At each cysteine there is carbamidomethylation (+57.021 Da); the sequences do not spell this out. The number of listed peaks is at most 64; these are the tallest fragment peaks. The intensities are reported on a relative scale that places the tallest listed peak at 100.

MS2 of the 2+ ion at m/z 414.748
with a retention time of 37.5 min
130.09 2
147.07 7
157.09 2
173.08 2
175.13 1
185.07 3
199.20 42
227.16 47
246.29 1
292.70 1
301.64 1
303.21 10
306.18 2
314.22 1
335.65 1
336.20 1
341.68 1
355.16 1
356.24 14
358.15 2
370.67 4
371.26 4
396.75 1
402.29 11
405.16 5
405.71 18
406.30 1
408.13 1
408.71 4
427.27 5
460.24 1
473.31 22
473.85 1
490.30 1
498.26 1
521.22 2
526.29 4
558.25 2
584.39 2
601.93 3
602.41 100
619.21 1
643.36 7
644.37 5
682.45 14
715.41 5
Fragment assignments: 602.41 y5, 227.16 b2, 199.20 a2, 473.31 y4, 405.71 parent-H2O 2+, 356.24 b3, 682.45 b6, 402.29 y3, 303.21 y2, 147.07 y1, 427.27 b4, 715.41 y6, 526.29 b5
Candidates, best first:
  LLEAVRQ	99%
Monoisotopic mass: 827.4865 Da; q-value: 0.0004; Precursor neutral mass: 827.481 Da

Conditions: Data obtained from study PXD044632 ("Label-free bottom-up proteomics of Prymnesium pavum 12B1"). The biological material was derived from Prymnesium parvum. Experimental condition: strain: 12B1; material: lyophilized cell pellet; extract: tryptic peptides (urea/SDS lysate). Proteolysis: trypsin. The instrument was Orbitrap Fusion, and the fragmentation method was CID. Fragments were measured at unit resolution, so match them within 0.5 m/z.